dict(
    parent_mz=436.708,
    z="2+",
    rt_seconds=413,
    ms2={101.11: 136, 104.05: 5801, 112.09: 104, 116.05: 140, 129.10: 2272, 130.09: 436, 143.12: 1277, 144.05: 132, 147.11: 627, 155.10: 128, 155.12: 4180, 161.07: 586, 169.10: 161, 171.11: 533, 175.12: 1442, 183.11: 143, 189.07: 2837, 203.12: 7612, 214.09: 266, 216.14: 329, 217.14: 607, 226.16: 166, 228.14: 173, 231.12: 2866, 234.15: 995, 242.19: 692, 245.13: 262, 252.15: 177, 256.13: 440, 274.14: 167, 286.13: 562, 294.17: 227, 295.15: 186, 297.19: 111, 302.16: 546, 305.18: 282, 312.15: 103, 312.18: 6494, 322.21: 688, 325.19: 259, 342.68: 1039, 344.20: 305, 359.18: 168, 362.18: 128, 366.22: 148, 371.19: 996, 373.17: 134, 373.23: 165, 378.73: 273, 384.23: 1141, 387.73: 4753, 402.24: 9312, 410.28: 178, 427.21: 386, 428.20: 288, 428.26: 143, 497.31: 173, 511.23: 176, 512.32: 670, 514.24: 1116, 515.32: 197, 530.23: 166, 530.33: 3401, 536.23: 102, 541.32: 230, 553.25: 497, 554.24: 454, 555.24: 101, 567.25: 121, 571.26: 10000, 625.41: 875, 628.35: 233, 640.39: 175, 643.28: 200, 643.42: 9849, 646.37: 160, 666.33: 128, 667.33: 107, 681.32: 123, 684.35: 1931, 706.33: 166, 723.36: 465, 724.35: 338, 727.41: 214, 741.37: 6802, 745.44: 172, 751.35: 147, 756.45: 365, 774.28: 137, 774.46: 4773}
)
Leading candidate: MGIGSDHR (prob. 0.99)
Elemental formula: C34H57N13O12S
Explained intensity: 39%
Backbone bonds with an ion: 7 of 7
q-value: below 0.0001
From protein: UDP-glucose 6-dehydrogenase (C3Y92_12650, A0A4P6I2H5)
Location: 243-250
Precursor neutral mass: 871.401 Da
Ion assignments: 175.12 y(1) | 312.18 y(2) | 427.21 y(3) | 514.24 y(4) | 571.26 y(5) | 286.13 y(5) 2+ | 684.35 y(6) | 342.68 y(6) 2+ | 741.37 y(7) | 371.19 y(7) 2+ | 189.07 b(2) | 302.16 b(3) | 359.18 b(4) | 294.17 y(2)-H2O | 295.15 y(2)-NH3 | 553.25 y(5)-H2O | 666.33 y(6)-H2O | 723.36 y(7)-H2O | 724.35 y(7)-NH3 | 362.18 y(7)-H2O 2+ | 161.07 a(2) | 228.14 internal-GIG | 373.17 internal-IGSD | 104.05 imm(M) | 112.09 imm(R-NH3)
Another precursor seems to contribute: VMLKPASK (2+), giving 147.11 y(1) | 231.12 b(2) | 234.15 y(2) | 305.18 y(3) | 344.20 b(3) | 402.24 y(4) | 530.33 y(5) | 640.39 b(6) | 643.42 y(6) | 774.46 y(7)

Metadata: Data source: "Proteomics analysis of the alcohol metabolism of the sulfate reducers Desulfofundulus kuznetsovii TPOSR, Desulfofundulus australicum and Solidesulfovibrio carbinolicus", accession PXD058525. The peptides result from digestion with trypsin. Spectra from Orbitrap Exploris 480, fragmentation method HCD.